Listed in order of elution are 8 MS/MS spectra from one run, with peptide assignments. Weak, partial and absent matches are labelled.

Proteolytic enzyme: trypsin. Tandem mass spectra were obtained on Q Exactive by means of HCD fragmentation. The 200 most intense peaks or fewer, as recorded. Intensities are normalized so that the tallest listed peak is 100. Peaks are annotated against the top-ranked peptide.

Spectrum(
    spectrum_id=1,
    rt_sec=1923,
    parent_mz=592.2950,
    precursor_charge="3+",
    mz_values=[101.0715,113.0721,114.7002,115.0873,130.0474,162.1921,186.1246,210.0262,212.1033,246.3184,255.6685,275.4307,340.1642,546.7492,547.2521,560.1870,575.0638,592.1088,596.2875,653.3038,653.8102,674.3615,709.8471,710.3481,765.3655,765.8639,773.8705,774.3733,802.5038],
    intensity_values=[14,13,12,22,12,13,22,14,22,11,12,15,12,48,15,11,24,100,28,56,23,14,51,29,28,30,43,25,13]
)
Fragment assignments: b3-NH3+ at 340.16, y9++ at 546.75, y9++ 13C at 547.25, y10++ at 596.29, y11++ at 653.30, y11++ 13C at 653.81, y5+ at 674.36, y12++ at 709.85, y12++ 13C at 710.35, y13-H2O++ at 765.37, y13-NH3++ at 765.86
Leading candidate: ARQ[Deamidated]LNVSTDDDEVRR
Confidence: tentative, 45%
Not ruled out: ARQLNVSTDDDEVRR via the M+1 peak [doubtful, 30%]; anything else [doubtful, 25%]
Deamidation and a 13C precursor both add about 1 Da.
Observed mass: 1773.863 Da

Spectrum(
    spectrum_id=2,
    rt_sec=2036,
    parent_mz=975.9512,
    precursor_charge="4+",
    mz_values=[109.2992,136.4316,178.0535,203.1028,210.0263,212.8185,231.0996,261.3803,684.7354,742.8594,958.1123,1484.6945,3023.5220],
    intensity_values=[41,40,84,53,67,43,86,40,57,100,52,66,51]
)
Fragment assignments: y3++ at 203.10, b2+ at 231.10, y13++ at 742.86, y13+ at 1484.69
Leading candidate: TESTETPAAAAPEKTPTEN[Deamidated]GTTETPPEETPEKATEEK
Confidence: tentative, 60%
Not ruled out: anything else [tentative, 40%]
Observed mass: 3899.776 Da

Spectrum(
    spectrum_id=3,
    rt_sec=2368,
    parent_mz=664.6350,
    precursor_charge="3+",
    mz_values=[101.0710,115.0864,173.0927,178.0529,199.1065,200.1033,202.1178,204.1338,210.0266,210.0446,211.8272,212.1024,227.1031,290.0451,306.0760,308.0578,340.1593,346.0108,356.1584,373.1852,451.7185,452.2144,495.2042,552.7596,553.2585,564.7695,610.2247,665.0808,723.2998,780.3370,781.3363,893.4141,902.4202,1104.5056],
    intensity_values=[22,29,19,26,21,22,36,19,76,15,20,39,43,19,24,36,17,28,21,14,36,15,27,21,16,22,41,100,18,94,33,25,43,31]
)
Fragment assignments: immonium Q at 101.07, y2+ at 204.13, y4+ at 495.20, y10++ at 552.76, y10++ 13C at 553.26, y5+ at 610.22, y13-NH3++ at 723.30, y7+ at 780.34, y7+ 13C at 781.34, y8+ at 893.41, y10+ at 1104.51
Leading candidate: SRQASENN[Deamidated]PNLGIDC[Carbamidomethyl]MGK
Confidence: tentative, 50%
Not ruled out: SRQASEN[Deamidated]NPNLGIDC[Carbamidomethyl]MGK [doubtful, 15%]; SRQ[Deamidated]ASENNPNLGIDC[Carbamidomethyl]MGK [doubtful, 15%]; anything else [doubtful, 20%]
Observed mass: 1990.883 Da

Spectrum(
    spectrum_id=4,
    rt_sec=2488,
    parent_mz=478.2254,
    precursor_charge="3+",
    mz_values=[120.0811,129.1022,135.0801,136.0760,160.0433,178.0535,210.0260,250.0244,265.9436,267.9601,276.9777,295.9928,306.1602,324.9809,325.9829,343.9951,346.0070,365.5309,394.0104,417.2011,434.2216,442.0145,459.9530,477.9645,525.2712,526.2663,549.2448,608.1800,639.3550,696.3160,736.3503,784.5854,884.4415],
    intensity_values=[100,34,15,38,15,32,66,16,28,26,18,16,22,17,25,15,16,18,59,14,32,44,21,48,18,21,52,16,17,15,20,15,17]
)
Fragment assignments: immonium F at 120.08, immonium Y at 136.08, y2+ at 306.16, y3+ at 434.22, y4+ at 549.24, y5+ at 696.32, b6+ at 736.35
Leading candidate: DKIYTDFDQMR via the M+1 peak
Confidence: leaning, 80%
Not ruled out: anything else [doubtful, 20%]
Observed mass: 1431.654 Da (M+1 peak)

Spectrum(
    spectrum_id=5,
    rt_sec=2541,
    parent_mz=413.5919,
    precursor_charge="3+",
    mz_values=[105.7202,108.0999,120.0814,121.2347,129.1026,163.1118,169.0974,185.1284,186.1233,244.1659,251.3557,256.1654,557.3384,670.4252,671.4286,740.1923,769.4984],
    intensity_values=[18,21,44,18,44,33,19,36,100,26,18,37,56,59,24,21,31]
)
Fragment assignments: y1-H2O+ at 129.10, internal-LA at 185.13, a2+ at 186.12, y2+ at 244.17, internal-LAA at 256.17, y5+ at 557.34, y6+ at 670.43, y6+ 13C at 671.43, y7+ at 769.50
Leading candidate: NVLAAVLANKPK via the M+1 peak
Confidence: fairly confident, 90%
Modified residues: none; Observed mass: 1237.754 Da (M+1 peak)

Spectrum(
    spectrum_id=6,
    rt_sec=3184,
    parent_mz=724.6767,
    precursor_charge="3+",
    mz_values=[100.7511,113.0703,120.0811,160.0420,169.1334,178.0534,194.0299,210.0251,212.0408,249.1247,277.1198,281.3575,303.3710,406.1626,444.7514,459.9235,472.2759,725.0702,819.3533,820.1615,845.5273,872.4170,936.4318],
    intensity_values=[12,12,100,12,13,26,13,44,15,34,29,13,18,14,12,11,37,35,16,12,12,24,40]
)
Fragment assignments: immonium F at 120.08, a2+ at 249.12, b2+ at 277.12, b3+ at 406.16, y4+ at 472.28, y8+ at 936.43
Leading candidate: FEELN[Deamidated]ADLFRSTM[Oxidation]EPVEK
Confidence: tentative, 55%
Not ruled out: FEELNADLFRSTM[Oxidation]EPVEK via the M+1 peak [doubtful, 5%]; anything else [tentative, 40%]
Deamidation and a 13C precursor both add about 1 Da.
Observed mass: 2171.008 Da

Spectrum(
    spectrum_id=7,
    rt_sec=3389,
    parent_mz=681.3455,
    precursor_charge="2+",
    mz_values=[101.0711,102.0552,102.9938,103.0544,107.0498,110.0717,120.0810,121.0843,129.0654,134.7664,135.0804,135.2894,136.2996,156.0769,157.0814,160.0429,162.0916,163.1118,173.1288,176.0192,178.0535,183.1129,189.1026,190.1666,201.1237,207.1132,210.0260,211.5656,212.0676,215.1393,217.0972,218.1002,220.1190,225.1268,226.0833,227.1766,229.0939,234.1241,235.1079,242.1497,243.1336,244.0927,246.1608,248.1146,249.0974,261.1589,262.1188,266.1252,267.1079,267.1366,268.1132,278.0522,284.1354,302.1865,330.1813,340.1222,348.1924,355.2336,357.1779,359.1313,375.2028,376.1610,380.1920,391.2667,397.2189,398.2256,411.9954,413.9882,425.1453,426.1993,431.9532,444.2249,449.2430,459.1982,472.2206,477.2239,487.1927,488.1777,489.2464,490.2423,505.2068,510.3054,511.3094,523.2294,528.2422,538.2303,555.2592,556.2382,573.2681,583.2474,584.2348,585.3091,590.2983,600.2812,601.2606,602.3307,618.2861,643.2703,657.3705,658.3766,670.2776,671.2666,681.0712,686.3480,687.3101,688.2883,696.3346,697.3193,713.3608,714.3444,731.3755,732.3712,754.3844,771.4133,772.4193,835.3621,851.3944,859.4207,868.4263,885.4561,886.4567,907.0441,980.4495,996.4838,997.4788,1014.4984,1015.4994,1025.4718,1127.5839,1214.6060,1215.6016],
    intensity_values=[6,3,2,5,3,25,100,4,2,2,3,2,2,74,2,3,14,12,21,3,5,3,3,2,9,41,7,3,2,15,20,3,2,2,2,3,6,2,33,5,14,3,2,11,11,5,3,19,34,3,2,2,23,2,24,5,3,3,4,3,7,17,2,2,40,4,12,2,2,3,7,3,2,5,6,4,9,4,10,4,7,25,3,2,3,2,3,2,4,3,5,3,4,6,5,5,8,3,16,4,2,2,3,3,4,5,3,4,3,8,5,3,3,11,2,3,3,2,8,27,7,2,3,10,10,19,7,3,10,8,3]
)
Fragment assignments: immonium Q at 101.07, immonium E at 102.06, immonium H at 110.07, immonium F at 120.08, immonium F 13C at 121.08, y1+ at 156.08, y1+ 13C at 157.08, internal-SL-CO at 173.13, internal-SL-H2O at 183.11, internal-SL at 201.12, a2+ at 207.11, internal-LE-CO at 215.14, b2-H2O+ at 217.10, b2-H2O+ 13C at 218.10, internal-EN-H2O at 226.08, internal-LL at 227.18, internal-NN at 229.09, internal-NF-CO at 234.12, b2+ at 235.11, internal-LQ at 242.15, internal-LE at 243.13, internal-EN at 244.09, internal-FL at 261.16, internal-NF at 262.12, y2-H2O+ at 266.13, y2-NH3+ at 267.11, y2-NH3+ 13C at 268.11, y2+ at 284.14, b3-H2O+ at 330.18, b3+ at 348.19, internal-LLQ at 355.23, internal-LEN at 357.18, internal-NFL at 375.20, internal-NNF at 376.16, y3-NH3+ at 380.19, y3+ at 397.22, y3+ 13C at 398.23, internal-NNFL at 489.25, internal-ENNF at 505.21, y4+ at 510.31, y4+ 13C at 511.31, b5-H2O+ at 573.27, y5+ at 657.37, y5+ 13C at 658.38, b6-H2O+ at 687.31, b6-NH3+ at 688.29, y6-NH3+ at 754.38, y6+ at 771.41, y6+ 13C at 772.42, b7-NH3+ at 835.36, y7-NH3+ at 868.43, y7+ at 885.46, y7+ 13C at 886.46, y8-H2O+ at 996.48, y8-NH3+ at 997.48, y8+ at 1014.50, y8+ 13C at 1015.50, y9+ at 1127.58, y10+ at 1214.61, y10+ 13C at 1215.60
Leading candidate: FSLENNFLLQH
Confidence: confident, 99%
Modified residues: none; From protein: Signal transducer and activator of transcription 1-alpha/beta (STAT1, P42224); Protein positions: 71-81; Observed mass: 1360.676 Da

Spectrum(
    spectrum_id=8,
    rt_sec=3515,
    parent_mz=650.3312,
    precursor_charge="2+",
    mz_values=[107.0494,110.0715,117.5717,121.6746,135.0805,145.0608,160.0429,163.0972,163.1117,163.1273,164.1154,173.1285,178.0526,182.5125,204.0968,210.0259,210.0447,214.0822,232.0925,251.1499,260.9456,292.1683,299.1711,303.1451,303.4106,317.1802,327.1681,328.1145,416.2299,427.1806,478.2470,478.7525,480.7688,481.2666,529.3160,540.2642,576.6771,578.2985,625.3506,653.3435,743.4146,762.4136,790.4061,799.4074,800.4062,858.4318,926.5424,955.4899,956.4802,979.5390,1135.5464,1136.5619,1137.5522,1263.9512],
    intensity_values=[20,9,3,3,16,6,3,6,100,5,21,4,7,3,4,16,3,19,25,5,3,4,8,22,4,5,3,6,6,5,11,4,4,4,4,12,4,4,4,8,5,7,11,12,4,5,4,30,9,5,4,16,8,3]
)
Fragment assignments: immonium H at 110.07, b2+ at 145.06, a3+ at 204.10, b3-H2O+ at 214.08, b3+ at 232.09, y2+ at 303.15, b4-H2O+ at 327.17, internal-PDD at 328.11, y3+ at 416.23, internal-PDDV at 427.18, y8++ at 478.25, y8++ 13C at 478.75, y4+ at 529.32, internal-PDDVL at 540.26, y6+ at 743.41, y7+ at 858.43, y8+ at 955.49
Leading candidate: SGSLPDDVLLHF
Confidence: confident, 99%
Modified residues: none; Observed mass: 1298.648 Da